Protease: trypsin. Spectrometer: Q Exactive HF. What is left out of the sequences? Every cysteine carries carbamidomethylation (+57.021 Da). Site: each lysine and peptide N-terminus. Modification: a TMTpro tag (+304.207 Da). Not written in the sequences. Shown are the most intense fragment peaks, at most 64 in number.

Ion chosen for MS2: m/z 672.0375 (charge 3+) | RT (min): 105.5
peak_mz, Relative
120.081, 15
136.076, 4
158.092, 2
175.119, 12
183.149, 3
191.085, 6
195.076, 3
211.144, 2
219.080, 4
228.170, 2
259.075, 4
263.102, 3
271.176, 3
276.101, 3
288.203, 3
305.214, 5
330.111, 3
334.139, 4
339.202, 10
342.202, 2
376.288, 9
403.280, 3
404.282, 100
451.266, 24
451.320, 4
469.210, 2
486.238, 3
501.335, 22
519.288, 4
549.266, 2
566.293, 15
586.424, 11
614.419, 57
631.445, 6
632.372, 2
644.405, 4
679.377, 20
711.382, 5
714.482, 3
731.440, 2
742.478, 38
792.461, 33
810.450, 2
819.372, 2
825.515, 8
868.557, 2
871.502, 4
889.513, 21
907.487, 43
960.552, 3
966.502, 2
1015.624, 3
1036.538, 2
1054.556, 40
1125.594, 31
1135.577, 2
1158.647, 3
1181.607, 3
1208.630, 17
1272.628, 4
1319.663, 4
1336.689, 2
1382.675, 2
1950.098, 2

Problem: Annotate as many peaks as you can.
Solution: [(404.282, "b_1"), (614.419, "b_3"), (907.487, "y_7"), (1054.556, "y_8"), (742.478, "b_4"), (792.461, "y_6"), (1125.594, "y_9"), (451.266, "y_3"), (501.335, "b_2"), (889.513, "b_5"), (679.377, "y_5"), (1208.630, "y_10-CH4SO"), (566.293, "y_4"), (120.081, "imm. F"), (175.119, "y_1"), (586.424, "a_3"), (339.202, "internal-PLQ"), (376.288, "a_1"), (825.515, "b_5-CH4SO"), (191.085, "internal-M[Oxidation]A-CO"), (305.214, "whole tag"), (219.080, "internal-M[Oxidation]A"), (871.502, "b_5-H2O"), (1272.628, "y_10"), (334.139, "internal-AFD"), (136.076, "imm. Y"), (1158.647, "b_8-CH4SO"), (183.149, "internal-PL-CO"), (288.203, "y_2"), (271.176, "y_2-NH3"), (960.552, "b_6"), (714.482, "a_4"), (276.101, "internal-QM[Oxidation]"), (263.102, "internal-FD"), (486.238, "internal-PLQM[Oxidation]"), (211.144, "internal-PL"), (1382.675, "y_11-H2O"), (1336.689, "y_11-CH4SO"), (549.266, "y_4-NH3"), (342.202, "internal-DLI"), (158.092, "y_1-NH3"), (1036.538, "y_8-H2O")]

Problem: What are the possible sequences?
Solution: VPLQM[Oxidation]AFDLIDYLR
Confidence in the match: almost certain

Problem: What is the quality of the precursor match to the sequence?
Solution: The theoretical m/z is 672.0383, which gives an error of -1.1 ppm.

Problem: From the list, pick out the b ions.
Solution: b1, b2, b3, b4, b5 and b6.